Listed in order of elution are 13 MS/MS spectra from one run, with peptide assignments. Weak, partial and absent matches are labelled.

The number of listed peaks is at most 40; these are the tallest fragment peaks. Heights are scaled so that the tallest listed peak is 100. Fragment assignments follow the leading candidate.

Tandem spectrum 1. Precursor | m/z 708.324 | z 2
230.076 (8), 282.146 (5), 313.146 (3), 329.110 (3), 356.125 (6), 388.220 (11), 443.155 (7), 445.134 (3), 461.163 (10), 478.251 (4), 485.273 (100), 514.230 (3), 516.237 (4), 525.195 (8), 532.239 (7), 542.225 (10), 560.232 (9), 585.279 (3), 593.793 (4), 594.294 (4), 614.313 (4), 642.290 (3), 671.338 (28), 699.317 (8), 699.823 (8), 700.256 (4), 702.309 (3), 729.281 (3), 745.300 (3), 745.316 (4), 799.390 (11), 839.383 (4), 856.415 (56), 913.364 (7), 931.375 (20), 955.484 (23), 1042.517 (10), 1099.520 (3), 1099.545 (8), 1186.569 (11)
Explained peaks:
| m/z | ion |
|---|---|
| 388.220 | y4 |
| 485.273 | y5 |
| 614.313 | y6 |
| 671.338 | y7 |
| 799.390 | y8 |
| 856.415 | y9 |
| 230.076 | b2 |
| 839.383 | y9-NH3 |
| 642.290 | y14-NH3(2+) |
| 282.146 | internal PPS |
Sequence: NDNGSAGQGEPPSGK isolated at M+1 - 75% / NDN[+0.9840]GSAGQGEPPSGK - 15%
A deamidated peptide is hard to tell from a heavier isotope of the unmodified one.

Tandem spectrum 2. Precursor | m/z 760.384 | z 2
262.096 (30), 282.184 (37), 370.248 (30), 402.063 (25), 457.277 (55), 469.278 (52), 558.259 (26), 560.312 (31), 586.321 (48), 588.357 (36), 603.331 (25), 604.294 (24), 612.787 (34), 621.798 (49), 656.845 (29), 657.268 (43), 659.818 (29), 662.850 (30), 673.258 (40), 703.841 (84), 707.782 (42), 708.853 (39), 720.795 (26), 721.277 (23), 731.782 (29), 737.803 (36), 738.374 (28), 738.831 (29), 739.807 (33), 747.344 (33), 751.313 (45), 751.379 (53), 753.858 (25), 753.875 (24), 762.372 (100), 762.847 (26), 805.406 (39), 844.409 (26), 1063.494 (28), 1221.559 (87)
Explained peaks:
| m/z | ion |
|---|---|
| 805.406 | y7 |
| 1063.494 | y9 |
| 1221.559 | y11 |
| 703.841 | y12(2+) |
| 370.248 | b3 |
| 457.277 | b4 |
| 586.321 | b5 |
| 844.409 | b7 |
| 282.184 | b2-NH3 |
| 751.379 | p-H2O(2+) |
Sequence: LK[+57.0215]ASEEESNSLQK - 75%

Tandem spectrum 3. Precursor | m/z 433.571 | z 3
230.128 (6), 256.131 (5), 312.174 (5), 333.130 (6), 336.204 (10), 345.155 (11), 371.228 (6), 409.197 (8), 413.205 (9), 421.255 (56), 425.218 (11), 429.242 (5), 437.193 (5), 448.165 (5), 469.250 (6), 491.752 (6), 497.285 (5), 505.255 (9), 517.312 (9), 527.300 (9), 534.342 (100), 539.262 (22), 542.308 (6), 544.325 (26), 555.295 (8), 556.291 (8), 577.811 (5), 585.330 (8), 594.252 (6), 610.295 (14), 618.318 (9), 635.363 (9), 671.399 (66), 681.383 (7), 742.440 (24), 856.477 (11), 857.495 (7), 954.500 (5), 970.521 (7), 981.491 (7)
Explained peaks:
| m/z | ion |
|---|---|
| 534.342 | y4 |
| 671.399 | y5 |
| 336.204 | y5(2+) |
| 742.440 | y6 |
| 856.477 | y7 |
| 970.521 | y8 |
| 542.308 | y9(2+) |
| 517.312 | y4-NH3 |
| 425.218 | b4-H2O |
| 539.262 | b5-H2O |
| 610.295 | b6-H2O |
| 437.193 | internal NNAH |
Sequence: QSLNNAHVFVR[+14.0157] - 40%

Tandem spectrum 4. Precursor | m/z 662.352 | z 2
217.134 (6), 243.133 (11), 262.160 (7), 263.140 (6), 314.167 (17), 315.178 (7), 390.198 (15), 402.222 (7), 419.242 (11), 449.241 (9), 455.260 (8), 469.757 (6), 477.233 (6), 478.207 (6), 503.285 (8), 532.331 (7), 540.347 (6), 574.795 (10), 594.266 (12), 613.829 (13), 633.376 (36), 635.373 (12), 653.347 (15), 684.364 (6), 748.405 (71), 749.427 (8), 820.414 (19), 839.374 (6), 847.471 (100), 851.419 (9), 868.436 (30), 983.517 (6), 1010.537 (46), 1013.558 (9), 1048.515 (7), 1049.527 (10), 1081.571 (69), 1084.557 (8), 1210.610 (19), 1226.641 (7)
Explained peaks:
| m/z | ion |
|---|---|
| 419.242 | y3 |
| 532.331 | y4 |
| 633.376 | y5 |
| 748.405 | y6 |
| 847.471 | y7 |
| 1010.537 | y8 |
| 1081.571 | y9 |
| 243.133 | b2 |
| 314.167 | b3 |
| 477.233 | b4 |
| 402.222 | y3-NH3 |
| 449.241 | a4 |
| 653.347 | p-H2O(2+) |
| 263.140 | internal YV |
Sequence: VE[+14.0157]AYVDTLLMR - 70%

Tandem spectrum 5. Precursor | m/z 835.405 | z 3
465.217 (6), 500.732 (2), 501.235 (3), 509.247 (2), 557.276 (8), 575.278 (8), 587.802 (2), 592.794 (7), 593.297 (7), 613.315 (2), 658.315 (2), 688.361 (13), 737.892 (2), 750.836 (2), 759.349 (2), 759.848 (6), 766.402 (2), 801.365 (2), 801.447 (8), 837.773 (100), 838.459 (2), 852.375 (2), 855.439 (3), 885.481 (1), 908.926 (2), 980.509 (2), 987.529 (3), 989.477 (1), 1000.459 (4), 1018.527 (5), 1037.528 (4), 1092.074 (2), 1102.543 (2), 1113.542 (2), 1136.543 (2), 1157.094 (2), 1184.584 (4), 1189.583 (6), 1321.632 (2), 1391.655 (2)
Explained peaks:
| m/z | ion |
|---|---|
| 575.278 | y5 |
| 688.361 | y6 |
| 801.447 | y7 |
| 987.529 | y8 |
| 1102.543 | y9 |
| 1189.583 | y10 |
| 1391.655 | y12 |
| 509.247 | b4 |
Sequence: QH[+15.9949]NISTTQALAMSDWLLDVDAR isolated at M+3 - 45% / QHN[+0.9840]ISTTQALAM[+15.9949]SDWLLDVDAR isolated at M+2 - 30% / QHNISTTQ[+0.9840]ALAM[+15.9949]SDWLLDVDAR isolated at M+2 - 5% / QHNISTTQALAM[+15.9949]SDWLLDVDAR isolated at M+3 - 5%

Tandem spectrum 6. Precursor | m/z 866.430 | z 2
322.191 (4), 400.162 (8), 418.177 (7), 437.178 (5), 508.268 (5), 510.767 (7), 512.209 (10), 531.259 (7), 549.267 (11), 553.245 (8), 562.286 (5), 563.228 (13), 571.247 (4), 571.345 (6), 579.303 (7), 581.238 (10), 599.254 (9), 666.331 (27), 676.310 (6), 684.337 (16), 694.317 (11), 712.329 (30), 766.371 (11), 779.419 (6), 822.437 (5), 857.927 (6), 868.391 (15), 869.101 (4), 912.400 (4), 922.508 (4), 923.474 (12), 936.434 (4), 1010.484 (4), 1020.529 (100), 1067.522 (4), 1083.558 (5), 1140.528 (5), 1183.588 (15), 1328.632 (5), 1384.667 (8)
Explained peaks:
| m/z | ion |
|---|---|
| 322.191 | y2 |
| 508.268 | y3 |
| 579.303 | y4 |
| 666.331 | y5 |
| 779.419 | y6 |
| 923.474 | y8 |
| 1020.529 | y9 |
| 510.767 | y9(2+) |
| 1183.588 | y10 |
| 1384.667 | y13 |
| 766.371 | y14(2+) |
| 549.267 | b6 |
| 712.329 | b7 |
| 531.259 | b6-H2O |
| 694.317 | b7-H2O |
| 684.337 | a7 |
Sequence: ISFGGSYPGSLSAWFR - 99%

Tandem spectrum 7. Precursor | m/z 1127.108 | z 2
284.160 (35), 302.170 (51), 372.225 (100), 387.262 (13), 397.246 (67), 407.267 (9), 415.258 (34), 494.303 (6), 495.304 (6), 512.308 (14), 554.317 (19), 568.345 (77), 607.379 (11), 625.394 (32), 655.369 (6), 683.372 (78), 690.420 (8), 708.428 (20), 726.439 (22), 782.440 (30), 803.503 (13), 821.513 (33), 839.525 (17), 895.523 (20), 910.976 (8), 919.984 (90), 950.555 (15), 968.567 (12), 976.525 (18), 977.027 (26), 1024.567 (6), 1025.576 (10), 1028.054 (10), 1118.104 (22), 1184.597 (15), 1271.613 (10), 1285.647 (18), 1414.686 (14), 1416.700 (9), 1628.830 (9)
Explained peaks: no assignments
Sequence: no peptide assigned

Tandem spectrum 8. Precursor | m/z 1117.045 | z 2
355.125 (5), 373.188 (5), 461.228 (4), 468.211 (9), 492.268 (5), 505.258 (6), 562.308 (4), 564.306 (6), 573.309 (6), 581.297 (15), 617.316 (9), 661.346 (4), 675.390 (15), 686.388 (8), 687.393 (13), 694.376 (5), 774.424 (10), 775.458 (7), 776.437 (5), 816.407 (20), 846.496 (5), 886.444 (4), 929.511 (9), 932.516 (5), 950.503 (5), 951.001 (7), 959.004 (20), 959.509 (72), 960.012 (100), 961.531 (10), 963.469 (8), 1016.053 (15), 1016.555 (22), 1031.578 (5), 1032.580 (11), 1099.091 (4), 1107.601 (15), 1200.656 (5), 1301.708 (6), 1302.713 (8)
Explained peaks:
| m/z | ion |
|---|---|
| 505.258 | y4 |
| 816.407 | y7 |
| 963.469 | y8 |
| 355.125 | b3 |
| 468.211 | b4 |
| 581.297 | b5 |
| 694.376 | b6 |
Sequence: [-18.0106]-ENEIIIYEFHFPVDLC[+57.0215]GR - 40%

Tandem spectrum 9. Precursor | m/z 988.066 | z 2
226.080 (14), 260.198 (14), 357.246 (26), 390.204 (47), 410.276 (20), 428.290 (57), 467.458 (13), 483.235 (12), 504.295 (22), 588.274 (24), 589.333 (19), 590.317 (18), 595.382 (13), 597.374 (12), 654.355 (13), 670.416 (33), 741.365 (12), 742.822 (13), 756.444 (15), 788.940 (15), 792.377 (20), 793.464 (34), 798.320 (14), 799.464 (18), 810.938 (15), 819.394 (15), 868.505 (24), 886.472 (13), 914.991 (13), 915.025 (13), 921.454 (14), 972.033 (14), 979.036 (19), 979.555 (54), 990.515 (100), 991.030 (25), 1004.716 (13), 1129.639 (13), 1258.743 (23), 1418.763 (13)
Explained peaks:
| m/z | ion |
|---|---|
| 260.198 | y2 |
| 357.246 | y3 |
| 428.290 | y4 |
| 670.416 | y6 |
| 793.464 | y14(2+) |
| 390.204 | b3 |
| 590.317 | b5 |
| 1418.763 | b12 |
| 410.276 | y4-H2O |
| 915.025 | y16-NH3(2+) |
| 979.036 | p-H2O(2+) |
| 979.555 | p-NH3(2+) |
Sequence: EIFLSQPILLELEAPLK with a sodium ion in place of a proton (+21.982 Da); the site is not settled - 35%

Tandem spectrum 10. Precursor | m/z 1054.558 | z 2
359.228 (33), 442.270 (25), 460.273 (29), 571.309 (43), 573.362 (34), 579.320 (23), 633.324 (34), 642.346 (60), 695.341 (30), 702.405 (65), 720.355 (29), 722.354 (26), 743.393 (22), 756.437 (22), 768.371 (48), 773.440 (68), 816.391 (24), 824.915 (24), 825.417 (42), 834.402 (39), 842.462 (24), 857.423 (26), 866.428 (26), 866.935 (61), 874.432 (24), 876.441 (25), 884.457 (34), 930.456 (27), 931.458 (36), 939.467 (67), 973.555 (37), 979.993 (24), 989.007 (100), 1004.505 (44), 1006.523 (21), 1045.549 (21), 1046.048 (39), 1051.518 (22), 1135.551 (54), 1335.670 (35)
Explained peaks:
| m/z | ion |
|---|---|
| 359.228 | y3 |
| 460.273 | y4 |
| 573.362 | y5 |
| 702.405 | y6 |
| 773.440 | y7 |
| 973.555 | y9 |
| 633.324 | b5 |
| 720.355 | b6 |
| 834.402 | b7 |
| 1004.505 | b9 |
| 1135.551 | b10 |
| 1335.670 | b12 |
| 768.371 | b14(2+) |
| 824.915 | b15(2+) |
| 939.467 | b17(2+) |
| 989.007 | b18(2+) |
| 442.270 | y4-H2O |
| 816.391 | b7-H2O |
| 695.341 | b13-NH3(2+) |
| 866.428 | b16-H2O(2+) |
| 866.935 | b16-NH3(2+) |
| 930.456 | b17-H2O(2+) |
| 979.993 | b18-H2O(2+) |
| 1045.549 | p-H2O(2+) |
| 1046.048 | p-NH3(2+) |
| 825.417 | b15(2+) isotope |
Sequence: LFDKESNGLMSLAELTQVL - 99%

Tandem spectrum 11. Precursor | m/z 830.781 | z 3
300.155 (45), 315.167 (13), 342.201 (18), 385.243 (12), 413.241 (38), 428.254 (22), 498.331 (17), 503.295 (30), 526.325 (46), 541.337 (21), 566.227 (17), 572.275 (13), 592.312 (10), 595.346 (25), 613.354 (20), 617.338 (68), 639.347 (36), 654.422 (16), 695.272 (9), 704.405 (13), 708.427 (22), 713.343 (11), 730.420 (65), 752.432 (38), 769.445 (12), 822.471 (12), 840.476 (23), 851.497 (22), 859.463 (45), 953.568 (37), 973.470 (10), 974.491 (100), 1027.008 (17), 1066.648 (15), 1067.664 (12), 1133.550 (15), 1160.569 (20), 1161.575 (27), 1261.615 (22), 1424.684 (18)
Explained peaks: no assignments
Sequence: none found

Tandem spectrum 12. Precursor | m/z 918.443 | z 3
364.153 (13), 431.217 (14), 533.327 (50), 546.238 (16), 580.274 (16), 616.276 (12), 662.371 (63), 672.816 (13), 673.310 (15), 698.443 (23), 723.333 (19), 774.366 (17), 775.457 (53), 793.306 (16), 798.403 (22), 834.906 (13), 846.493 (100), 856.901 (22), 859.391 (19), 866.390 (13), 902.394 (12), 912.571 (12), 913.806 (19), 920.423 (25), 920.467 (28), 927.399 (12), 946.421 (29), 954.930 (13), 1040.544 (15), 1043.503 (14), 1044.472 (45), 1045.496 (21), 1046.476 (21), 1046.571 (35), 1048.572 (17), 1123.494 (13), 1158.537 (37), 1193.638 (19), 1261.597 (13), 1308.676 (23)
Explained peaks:
| m/z | ion |
|---|---|
| 533.327 | y5 |
| 662.371 | y6 |
| 775.457 | y7 |
| 846.493 | y8 |
| 1046.571 | y10 |
| 1193.638 | y11 |
| 1308.676 | y12 |
| 798.403 | y14(2+) |
| 431.217 | b4 |
| 546.238 | b5 |
| 1044.472 | b10 |
| 1158.537 | b11 |
| 1261.597 | y23-NH3(2+) |
| 927.399 | b9-H2O |
| 364.153 | internal TDF |
Sequence: TLDTN[+0.9840]NDGLVNWTDFEAAIESIVSK - 45% / TLDTNNDGLVN[+0.9840]WTDFEAAIESIVSK - 25% / TLDTNN[+0.9840]DGLVNWTDFEAAIESIVSK - 15%
Same sequence; the site is what is uncertain.

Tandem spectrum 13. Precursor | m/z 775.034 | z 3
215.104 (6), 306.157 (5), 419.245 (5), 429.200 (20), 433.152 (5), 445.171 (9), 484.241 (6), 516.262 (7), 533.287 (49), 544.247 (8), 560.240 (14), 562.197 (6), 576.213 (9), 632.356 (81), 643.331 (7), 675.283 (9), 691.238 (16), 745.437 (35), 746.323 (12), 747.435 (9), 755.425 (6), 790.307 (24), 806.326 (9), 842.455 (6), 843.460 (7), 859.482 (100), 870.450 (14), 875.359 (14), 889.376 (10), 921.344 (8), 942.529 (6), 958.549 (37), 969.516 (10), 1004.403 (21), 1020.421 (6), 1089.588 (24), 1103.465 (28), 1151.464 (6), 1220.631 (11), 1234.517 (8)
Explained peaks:
| m/z | ion |
|---|---|
| 306.157 | y2 |
| 419.245 | y3 |
| 533.287 | y4 |
| 632.356 | y5 |
| 745.437 | y6 |
| 859.482 | y7 |
| 958.549 | y8 |
| 1220.631 | y10 |
| 215.104 | b2 |
| 429.200 | b4 |
| 560.240 | b5 |
| 746.323 | b6 |
| 875.359 | b7 |
| 1004.403 | b8 |
| 1103.465 | b9 |
| 516.262 | y4-NH3 |
| 842.455 | y7-NH3 |
| 433.152 | internal DMW |
| 445.171 | internal WEE |
| 562.197 | internal DMWE |
| 576.213 | internal MWEE |
| 843.460 | y7-NH3 isotope |
Sequence: DVVDMWEEVM[+15.9949]N[+0.9840]VNLVNLMR - 50% / DVVDMWEEVM[+15.9949]NVNLVNLMR isolated at M+1 - 45%
A deamidated peptide is hard to tell from a heavier isotope of the unmodified one.

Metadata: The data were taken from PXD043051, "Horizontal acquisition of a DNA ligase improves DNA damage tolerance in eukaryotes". Sample source (organism): Adineta vaga. The digestion used trypsin. MS instrument: timsTOF Pro.